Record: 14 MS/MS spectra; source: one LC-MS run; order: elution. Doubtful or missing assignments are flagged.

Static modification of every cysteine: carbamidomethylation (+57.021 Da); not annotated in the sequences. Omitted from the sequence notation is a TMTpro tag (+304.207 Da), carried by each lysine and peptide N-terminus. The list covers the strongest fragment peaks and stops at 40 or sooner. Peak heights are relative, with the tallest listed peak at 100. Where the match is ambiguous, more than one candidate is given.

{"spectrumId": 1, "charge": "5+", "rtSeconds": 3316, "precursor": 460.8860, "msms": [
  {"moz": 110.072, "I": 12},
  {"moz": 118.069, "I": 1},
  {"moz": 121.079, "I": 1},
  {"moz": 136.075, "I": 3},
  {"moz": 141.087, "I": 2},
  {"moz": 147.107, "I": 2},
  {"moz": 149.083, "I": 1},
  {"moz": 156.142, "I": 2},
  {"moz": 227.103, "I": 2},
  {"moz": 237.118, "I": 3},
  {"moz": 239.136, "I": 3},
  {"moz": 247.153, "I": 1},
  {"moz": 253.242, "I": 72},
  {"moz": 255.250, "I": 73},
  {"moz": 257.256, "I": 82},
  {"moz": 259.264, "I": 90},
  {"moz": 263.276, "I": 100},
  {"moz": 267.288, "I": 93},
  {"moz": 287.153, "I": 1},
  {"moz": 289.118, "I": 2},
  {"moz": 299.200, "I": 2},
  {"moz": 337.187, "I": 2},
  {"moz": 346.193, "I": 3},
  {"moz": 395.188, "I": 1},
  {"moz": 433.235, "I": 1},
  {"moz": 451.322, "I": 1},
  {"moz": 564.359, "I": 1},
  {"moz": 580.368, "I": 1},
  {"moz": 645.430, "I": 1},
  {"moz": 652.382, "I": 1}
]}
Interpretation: unassigned
Precursor neutral mass: 2299.394 Da

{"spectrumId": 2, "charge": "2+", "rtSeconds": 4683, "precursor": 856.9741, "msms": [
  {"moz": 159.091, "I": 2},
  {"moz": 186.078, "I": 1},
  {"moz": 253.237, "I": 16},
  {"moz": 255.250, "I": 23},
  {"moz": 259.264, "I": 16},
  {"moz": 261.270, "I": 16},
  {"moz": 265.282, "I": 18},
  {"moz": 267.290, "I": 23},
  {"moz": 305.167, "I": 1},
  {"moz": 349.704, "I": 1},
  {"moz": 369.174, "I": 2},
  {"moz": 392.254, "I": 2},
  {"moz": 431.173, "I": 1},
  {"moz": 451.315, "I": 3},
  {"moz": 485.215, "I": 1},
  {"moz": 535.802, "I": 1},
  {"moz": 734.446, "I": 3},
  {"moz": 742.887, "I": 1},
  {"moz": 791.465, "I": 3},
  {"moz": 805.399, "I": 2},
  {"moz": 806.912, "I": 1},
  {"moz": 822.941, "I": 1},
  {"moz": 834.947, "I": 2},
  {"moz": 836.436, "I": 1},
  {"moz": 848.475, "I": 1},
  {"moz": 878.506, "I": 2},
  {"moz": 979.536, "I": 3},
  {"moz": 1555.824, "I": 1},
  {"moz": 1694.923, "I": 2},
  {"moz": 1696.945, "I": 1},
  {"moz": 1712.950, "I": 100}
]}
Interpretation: SSPSATSGPWK (strong, 90%)
Error: -3.1 ppm
Bond coverage: 6 of 10
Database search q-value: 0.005
Precursor neutral mass: 1711.934 Da
Order not fixed by the main ion series: S2-A5, P9-W10
Peak assignments:
ion	m/z
y1	451.315
y3	734.446
y4	791.465
y5	878.506
y6	979.536
b1	392.254
p-NH3++	848.475
imm(W)	159.091

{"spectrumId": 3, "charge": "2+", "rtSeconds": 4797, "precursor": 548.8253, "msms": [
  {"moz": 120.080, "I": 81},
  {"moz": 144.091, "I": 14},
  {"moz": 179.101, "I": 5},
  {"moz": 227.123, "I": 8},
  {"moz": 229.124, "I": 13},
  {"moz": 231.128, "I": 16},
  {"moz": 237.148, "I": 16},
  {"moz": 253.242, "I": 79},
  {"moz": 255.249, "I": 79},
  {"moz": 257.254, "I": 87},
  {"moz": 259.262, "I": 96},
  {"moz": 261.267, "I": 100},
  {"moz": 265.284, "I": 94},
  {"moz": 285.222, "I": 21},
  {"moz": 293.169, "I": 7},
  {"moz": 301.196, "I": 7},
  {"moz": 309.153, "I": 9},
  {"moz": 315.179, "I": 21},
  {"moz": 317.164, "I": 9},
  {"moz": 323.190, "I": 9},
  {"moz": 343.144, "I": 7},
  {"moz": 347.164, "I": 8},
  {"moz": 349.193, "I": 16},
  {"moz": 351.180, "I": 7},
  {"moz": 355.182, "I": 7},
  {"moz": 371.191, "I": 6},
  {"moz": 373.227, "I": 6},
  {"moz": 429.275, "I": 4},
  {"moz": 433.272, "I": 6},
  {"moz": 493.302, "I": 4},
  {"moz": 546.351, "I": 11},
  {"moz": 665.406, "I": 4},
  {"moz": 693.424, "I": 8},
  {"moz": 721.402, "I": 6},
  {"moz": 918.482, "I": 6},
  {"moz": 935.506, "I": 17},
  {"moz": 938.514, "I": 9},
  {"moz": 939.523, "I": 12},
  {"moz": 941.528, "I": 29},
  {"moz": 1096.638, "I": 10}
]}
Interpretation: AGLFSAAR (moderate, 65%)
Precursor neutral mass: 1095.636 Da
Peak assignments:
ion	m/z
y7	721.402
b2	433.272
b3	546.351
b4	693.424
p	1096.638
imm(F)	120.080

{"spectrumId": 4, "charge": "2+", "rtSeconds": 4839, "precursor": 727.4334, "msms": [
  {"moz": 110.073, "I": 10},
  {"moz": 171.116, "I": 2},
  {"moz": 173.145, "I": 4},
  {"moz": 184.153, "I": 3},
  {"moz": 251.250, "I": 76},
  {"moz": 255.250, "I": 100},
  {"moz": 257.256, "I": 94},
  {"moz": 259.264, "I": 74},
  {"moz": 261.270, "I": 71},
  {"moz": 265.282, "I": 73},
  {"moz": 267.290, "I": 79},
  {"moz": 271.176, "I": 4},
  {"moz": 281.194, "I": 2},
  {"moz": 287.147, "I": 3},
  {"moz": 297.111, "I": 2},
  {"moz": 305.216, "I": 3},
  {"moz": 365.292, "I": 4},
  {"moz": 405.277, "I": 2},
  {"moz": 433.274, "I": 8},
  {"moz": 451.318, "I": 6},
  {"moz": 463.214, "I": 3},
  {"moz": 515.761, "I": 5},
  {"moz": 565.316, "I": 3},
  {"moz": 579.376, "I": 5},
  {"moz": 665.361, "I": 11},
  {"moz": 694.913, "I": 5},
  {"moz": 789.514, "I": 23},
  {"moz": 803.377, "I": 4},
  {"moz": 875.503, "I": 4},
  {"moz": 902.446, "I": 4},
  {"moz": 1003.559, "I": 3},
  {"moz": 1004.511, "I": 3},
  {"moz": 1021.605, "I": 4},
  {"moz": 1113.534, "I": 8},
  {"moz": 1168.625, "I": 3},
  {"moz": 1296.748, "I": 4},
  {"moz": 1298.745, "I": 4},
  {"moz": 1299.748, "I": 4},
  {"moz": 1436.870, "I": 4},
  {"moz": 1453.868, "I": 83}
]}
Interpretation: QMTPLQK (weak, 60%)
Precursor neutral mass: 1452.852 Da
Peak assignments:
ion	m/z
y1	451.318
y2	579.376
y4	789.514
y6	1021.605
b1	433.274
b3	665.361
b5	875.503
b6	1003.559
a1	405.277
p	1453.868
intact tag	305.216

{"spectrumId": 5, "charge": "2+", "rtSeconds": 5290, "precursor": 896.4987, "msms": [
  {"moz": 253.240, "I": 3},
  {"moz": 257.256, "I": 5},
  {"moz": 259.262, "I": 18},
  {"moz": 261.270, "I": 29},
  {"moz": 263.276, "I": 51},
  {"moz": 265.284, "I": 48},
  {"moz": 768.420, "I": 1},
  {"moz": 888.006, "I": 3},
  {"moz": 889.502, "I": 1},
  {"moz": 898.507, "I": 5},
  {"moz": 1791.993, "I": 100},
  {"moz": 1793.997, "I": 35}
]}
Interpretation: unassigned
Precursor neutral mass: 1790.983 Da

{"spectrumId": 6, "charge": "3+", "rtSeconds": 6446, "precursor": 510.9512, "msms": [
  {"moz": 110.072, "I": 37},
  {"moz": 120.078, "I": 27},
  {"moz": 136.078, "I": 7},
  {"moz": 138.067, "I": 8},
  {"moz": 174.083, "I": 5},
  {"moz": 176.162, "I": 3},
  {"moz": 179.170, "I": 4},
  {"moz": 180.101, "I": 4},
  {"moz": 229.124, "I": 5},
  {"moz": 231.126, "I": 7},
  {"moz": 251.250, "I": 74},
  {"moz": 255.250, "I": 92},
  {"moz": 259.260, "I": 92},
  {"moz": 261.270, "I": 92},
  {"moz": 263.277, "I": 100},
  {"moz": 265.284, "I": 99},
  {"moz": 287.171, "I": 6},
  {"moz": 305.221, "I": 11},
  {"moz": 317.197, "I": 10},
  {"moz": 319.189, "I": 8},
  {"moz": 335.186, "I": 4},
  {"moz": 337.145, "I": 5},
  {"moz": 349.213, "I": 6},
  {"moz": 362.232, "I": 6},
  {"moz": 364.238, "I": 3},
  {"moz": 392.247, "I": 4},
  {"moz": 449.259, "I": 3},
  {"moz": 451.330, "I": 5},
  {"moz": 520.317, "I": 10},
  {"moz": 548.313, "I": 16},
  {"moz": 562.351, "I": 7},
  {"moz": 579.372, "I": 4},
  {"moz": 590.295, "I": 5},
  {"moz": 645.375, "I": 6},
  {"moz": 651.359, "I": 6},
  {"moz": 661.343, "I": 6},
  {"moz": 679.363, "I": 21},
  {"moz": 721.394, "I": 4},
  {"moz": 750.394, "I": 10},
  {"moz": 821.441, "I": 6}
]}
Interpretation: GWMAAMQK (strong, 90%)
Error: -1.7 ppm
Bond coverage: 6 of 7
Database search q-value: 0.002
Precursor neutral mass: 1529.832 Da
Order not fixed by the main ion series: Q7-K8
Peak assignments:
ion	m/z
y2	579.372
b1	362.232
b2	548.313
b3	679.363
b4	750.394
b5	821.441
y2-NH3	562.351
b3-H2O	661.343
a2	520.317
a3	651.359

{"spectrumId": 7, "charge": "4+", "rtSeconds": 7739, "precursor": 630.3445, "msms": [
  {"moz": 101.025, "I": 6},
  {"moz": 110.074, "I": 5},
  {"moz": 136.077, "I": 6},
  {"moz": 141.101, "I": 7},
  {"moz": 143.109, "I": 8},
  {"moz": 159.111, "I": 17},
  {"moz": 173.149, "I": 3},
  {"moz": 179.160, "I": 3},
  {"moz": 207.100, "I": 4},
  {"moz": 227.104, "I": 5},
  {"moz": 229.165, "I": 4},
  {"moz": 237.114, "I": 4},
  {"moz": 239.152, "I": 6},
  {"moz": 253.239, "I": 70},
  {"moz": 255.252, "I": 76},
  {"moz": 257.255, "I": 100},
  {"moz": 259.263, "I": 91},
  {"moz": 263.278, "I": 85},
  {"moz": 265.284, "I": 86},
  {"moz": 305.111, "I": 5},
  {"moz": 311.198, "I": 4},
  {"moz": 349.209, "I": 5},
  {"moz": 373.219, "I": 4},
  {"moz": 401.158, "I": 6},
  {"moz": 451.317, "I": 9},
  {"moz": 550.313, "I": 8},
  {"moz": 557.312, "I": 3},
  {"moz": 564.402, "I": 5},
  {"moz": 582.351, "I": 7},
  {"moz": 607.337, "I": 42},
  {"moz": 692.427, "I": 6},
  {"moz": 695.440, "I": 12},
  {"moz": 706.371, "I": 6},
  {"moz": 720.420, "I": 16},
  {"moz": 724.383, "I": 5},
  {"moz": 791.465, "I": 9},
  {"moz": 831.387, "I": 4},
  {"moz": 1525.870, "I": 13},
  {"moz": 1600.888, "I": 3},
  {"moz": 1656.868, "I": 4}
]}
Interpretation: SGTGIAAMSVMRPEMIMK (strong, 90%)
Error: +2.1 ppm
Bond coverage: 8 of 17
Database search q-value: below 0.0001
Precursor neutral mass: 2517.349 Da
Order not fixed by the main ion series: S1-T3, M8-M15
Peak assignments:
ion	m/z
y1	451.317
y2	582.351
y3	695.440
y11	1656.868
b3	550.313
b4	607.337
b5	720.420
b6	791.465
a5	692.427

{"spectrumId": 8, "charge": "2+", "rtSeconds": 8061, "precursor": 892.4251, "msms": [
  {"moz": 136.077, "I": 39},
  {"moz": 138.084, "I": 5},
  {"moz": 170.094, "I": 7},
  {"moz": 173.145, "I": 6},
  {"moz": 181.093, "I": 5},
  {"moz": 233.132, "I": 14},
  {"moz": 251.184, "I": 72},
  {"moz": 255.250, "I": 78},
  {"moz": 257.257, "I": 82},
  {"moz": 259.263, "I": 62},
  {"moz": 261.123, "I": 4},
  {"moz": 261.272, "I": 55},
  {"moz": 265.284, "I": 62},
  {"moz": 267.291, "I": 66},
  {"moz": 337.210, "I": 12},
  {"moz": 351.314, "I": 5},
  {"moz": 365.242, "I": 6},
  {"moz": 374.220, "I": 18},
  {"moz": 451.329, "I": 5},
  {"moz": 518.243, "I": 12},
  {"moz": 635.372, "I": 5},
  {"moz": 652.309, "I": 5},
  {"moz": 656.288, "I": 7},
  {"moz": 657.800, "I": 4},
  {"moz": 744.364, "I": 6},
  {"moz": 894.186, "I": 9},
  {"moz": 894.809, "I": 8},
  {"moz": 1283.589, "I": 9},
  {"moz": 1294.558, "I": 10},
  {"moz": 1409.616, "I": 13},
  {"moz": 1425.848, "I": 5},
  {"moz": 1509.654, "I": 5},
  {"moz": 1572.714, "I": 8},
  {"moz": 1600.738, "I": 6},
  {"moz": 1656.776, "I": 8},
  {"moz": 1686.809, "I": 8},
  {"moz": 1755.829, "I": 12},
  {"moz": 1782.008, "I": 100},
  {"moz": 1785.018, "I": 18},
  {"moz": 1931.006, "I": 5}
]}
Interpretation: no peptide assigned
Precursor neutral mass: 1782.836 Da

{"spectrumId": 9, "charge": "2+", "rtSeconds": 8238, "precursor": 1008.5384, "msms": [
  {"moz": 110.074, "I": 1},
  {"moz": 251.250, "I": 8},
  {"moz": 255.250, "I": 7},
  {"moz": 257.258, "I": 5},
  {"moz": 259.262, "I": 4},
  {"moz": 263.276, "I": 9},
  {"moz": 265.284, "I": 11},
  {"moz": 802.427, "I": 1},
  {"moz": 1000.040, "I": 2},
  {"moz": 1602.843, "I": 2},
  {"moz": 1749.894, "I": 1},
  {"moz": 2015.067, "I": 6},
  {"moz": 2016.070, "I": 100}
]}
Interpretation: SAISNLFGGEPLSYTR (weak, 60%)
Precursor neutral mass: 2015.062 Da
Peak assignments:
ion	m/z
p-NH3++	1000.040
p	2016.070

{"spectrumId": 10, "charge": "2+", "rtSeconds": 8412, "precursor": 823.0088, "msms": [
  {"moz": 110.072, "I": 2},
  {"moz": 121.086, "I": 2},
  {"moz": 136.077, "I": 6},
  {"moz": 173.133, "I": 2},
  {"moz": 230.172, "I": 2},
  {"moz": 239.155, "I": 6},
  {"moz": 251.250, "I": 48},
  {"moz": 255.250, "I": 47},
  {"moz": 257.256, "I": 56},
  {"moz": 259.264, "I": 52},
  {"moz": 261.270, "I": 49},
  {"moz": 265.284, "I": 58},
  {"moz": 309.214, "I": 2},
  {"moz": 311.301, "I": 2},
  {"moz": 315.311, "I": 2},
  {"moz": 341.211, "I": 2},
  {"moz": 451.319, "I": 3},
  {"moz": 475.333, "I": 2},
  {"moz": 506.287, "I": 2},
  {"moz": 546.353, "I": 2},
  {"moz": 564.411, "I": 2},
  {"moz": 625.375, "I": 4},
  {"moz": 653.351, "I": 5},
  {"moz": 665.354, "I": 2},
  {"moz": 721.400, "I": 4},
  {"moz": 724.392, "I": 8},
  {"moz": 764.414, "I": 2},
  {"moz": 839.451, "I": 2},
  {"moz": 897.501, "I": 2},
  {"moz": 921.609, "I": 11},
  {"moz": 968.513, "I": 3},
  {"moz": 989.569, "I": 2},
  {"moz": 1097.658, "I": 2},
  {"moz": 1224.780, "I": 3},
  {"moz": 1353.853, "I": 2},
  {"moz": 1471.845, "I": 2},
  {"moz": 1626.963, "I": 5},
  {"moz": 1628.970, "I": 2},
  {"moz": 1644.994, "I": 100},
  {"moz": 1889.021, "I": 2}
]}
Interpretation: NSFAPFLLK (moderate, 70%)
Precursor neutral mass: 1644.003 Da
Peak assignments:
ion	m/z
y1	451.319
y5	921.609
b2	506.287
b3	653.351
b4	724.392
b6	968.513
p	1644.994

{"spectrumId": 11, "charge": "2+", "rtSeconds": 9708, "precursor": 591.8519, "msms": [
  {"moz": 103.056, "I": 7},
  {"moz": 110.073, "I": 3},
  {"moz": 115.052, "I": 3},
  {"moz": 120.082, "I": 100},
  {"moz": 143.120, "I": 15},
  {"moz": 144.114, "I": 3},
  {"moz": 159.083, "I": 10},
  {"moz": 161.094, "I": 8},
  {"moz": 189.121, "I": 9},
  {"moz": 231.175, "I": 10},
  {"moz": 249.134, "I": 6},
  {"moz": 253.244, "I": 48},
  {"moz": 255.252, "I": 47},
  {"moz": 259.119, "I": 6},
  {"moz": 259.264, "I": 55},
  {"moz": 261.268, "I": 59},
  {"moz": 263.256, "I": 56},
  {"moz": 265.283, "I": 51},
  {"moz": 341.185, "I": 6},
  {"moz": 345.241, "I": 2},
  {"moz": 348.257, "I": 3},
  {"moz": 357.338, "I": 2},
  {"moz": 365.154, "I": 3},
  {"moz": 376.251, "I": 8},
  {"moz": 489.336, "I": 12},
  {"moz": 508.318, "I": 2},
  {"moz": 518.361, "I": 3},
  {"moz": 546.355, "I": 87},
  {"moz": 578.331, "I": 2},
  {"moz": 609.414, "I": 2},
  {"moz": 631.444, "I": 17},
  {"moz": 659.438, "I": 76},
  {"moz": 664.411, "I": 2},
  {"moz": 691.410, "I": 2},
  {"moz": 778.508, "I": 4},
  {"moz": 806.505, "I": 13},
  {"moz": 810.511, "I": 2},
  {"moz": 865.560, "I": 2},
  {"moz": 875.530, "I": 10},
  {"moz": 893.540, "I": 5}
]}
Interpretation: ILQFSTGL (weak, 40%)
Precursor neutral mass: 1181.689 Da
Peak assignments:
ion	m/z
y2	189.121
b3	659.438
b4	806.505
b5	893.540
b5-H2O	875.530
a3	631.444
imm(F)	120.082

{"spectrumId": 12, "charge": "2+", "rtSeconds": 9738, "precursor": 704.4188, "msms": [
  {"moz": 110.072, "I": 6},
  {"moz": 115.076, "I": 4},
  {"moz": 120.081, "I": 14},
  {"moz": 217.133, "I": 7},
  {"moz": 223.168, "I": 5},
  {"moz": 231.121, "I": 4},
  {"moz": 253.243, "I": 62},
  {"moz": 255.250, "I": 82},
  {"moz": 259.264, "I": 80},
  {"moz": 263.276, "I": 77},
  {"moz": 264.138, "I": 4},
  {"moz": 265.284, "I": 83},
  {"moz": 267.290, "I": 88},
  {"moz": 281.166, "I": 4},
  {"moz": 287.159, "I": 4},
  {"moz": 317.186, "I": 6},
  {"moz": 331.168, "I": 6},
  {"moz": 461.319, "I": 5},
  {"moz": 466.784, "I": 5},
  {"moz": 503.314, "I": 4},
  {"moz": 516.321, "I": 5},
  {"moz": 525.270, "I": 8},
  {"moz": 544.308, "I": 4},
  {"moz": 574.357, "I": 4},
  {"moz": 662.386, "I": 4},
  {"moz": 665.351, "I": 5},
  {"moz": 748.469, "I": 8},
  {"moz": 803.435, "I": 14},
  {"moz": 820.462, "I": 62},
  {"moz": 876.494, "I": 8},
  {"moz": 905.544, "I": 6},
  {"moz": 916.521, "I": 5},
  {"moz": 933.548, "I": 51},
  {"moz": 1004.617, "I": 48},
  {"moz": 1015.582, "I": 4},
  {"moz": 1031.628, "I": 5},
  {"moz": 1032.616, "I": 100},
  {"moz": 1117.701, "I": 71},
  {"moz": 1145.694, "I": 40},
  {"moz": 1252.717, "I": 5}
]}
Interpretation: not identified
Precursor neutral mass: 1406.823 Da

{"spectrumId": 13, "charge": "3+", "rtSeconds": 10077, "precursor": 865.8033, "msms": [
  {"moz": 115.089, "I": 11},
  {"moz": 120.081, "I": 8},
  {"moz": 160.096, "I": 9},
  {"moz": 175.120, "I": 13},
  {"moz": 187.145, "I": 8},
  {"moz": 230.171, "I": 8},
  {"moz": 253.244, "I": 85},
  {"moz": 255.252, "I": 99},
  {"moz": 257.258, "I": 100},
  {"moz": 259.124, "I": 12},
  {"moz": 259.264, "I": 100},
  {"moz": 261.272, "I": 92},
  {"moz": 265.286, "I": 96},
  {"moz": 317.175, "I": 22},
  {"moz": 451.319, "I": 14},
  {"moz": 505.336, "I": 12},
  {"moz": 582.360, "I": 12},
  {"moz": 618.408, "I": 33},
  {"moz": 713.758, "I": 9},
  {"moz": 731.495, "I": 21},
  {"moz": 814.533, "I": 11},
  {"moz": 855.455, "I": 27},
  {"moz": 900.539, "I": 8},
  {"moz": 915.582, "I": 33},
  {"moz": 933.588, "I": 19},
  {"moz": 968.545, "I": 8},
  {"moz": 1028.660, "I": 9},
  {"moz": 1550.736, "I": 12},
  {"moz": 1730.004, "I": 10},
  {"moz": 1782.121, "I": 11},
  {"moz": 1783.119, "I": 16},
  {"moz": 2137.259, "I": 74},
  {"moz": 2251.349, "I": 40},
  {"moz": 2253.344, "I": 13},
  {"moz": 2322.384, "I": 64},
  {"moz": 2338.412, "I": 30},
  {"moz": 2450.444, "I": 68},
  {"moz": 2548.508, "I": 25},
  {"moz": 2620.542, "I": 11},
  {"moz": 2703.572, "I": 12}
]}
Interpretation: SLLLTTIPQIGSM(ox)EWSETLR (strong, 90%)
Error: -2.7 ppm
Bond coverage: 5 of 19
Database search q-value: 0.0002
Precursor neutral mass: 2594.388 Da
Order not fixed by the main ion series: S1-L2, I7-L19
Peak assignments:
ion	m/z
y1	175.120
b2	505.336
b3	618.408
b4	731.495
b6	933.588
b5-H2O	814.533
b6-H2O	915.582
b7-H2O	1028.660
Probably mixed in: KQSKPVTTPEEIAQVATISANGDKDIGNIISDAMK [z=6] - y1 451.319, y2 582.360, y5 855.455, b8 1783.119, b12 2251.349, b13 2322.384, b14 2450.444, b16 2620.542

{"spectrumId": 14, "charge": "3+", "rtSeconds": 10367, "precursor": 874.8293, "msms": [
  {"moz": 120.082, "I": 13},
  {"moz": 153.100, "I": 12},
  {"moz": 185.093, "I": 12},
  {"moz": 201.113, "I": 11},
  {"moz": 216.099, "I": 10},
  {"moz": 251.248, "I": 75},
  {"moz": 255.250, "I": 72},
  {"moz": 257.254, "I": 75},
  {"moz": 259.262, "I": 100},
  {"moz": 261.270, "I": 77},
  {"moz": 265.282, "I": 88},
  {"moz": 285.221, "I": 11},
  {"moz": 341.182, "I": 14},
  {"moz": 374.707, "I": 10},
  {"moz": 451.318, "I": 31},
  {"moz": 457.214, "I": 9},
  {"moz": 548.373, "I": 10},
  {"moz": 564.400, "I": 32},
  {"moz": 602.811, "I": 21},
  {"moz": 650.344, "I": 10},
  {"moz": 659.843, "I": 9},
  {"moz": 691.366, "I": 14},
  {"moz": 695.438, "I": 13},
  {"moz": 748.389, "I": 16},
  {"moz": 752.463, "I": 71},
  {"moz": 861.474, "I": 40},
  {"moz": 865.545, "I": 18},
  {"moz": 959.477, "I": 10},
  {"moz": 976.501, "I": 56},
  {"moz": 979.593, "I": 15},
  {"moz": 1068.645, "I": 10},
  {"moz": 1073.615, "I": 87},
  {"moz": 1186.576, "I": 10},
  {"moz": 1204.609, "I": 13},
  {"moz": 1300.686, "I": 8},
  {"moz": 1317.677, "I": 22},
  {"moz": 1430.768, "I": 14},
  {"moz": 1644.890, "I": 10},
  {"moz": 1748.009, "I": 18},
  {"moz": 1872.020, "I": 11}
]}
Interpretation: no confident match
Precursor neutral mass: 2621.466 Da
Some peaks fit a peptide that may have been co-isolated: SNGQGIDPMLLLTNLGMIK [z=3] - y1 451.318, y2 564.400, b4 691.366, b5 748.389, y4 752.463, b6 861.474, y5 865.545, b7 976.501, y6 979.593, b10 1317.677, b11 1430.768, b13 1644.890, b15 1872.020

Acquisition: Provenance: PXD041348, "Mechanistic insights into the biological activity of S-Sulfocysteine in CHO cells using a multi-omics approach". Organism of origin: Cricetulus griseus. Experimental condition: run type: fraction series; strain: CHO-K1 GS; material: cells; extract: tryptic peptides, high pH reversed-phase fraction; fraction: fraction 4. Digestion protease: trypsin. MS/MS acquired on timsTOF Pro.